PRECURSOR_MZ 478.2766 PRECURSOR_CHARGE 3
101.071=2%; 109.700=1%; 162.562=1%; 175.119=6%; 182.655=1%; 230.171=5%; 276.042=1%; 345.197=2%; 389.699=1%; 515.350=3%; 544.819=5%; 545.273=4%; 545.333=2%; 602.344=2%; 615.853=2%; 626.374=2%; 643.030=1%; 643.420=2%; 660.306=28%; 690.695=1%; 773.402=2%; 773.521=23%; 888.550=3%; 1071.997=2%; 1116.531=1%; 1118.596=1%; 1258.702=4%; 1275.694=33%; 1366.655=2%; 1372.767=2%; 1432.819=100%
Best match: [TMT6plex]-DAEDLQK[TMT6plex]R
Estimated confidence: 99%
Formula: C55[13C]8H107N15[15N]2O20
Precursor error: -0.5 ppm
Intensity explained: 77%
Cleavages seen: 5 of 7
Source protein: Apolipoprotein E (Apoe, P08226)
Species: Mus musculus
Peak annotations: 101.071 Imm-Q | 175.119 y(1)+ | 230.171 whole tag | 345.197 b(1)+ | 515.350 y(2)-NH3+ | 544.819 y(7)++ | 545.273 b(3)+ | 643.420 y(3)-NH3+ | 660.306 b(4)+ | 773.402 b(5)+ | 773.521 y(4)+ | 888.550 y(5)+ | 1258.702 b(7)+ | 1432.819 parent+

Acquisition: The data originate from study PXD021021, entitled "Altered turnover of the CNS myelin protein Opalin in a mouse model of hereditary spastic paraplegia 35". Sample from Mus musculus. The study asks how loss of fatty acid 2-hydroxylase (FA2H), the cause of spastic paraplegia 35, changes the protein make-up of central nervous system myelin. Brain myelin from wild-type and FA2H knockout mice aged 6, 13 and 17 months was compared by TMT-labelled quantitative proteomics. Recorded for this sample: material: brain myelin; mixed conditions: wild type and FA2H knockout at 6, 13 and 17 months. Digestion of the proteins employed trypsin. Acquisition was done on LTQ Orbitrap Velos. Fragment m/z values are singly charged equivalents where a charge could be assigned, and as recorded otherwise.